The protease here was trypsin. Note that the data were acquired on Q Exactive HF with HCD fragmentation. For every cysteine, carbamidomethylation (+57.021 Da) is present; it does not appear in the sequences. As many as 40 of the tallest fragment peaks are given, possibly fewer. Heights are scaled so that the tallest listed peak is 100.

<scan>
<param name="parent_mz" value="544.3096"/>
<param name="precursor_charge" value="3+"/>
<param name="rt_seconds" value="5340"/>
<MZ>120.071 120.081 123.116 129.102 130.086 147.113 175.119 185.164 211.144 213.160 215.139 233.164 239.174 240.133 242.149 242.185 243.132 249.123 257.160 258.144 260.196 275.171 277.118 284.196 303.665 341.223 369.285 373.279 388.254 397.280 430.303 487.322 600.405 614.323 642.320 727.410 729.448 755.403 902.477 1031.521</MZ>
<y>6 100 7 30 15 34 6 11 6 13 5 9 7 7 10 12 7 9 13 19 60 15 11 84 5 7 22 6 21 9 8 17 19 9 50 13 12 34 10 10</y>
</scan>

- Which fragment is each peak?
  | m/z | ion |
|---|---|
| 147.113 | y1 |
| 275.171 | y2 |
| 388.254 | y3 |
| 487.322 | y4 |
| 600.405 | y5 |
| 729.448 | y6 |
| 642.320 | b6 |
| 755.403 | b7 |
| 902.477 | b8 |
| 1031.521 | b9 |
| 129.102 | y1-18 |
| 130.086 | y1-17 |
| 257.160 | y2-18 |
| 258.144 | y2-17 |
| 614.323 | a6 |
| 727.410 | a7 |
| 185.164 | internal-IV-28 |
| 213.160 | internal-IV |
| 215.139 | internal-EL-28 |
| 242.149 | internal-IQ |
| 243.132 | internal-EL |
| 249.123 | internal-FE-28 |
| 277.118 | internal-FE |
| 120.081 | immonium F |

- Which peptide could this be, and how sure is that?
    ALRDGELFEIVIQK (prob. 0.99)

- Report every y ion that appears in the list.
  y1, y2, y3, y4, y5 and y6.

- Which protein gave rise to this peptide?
  Neuralized-like protein 4 (NEURL4, Q96JN8, Homo sapiens), residues 755 to 768.

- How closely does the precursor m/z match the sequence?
  m/z calculated: 544.3103. Resulting error: -1.2 ppm.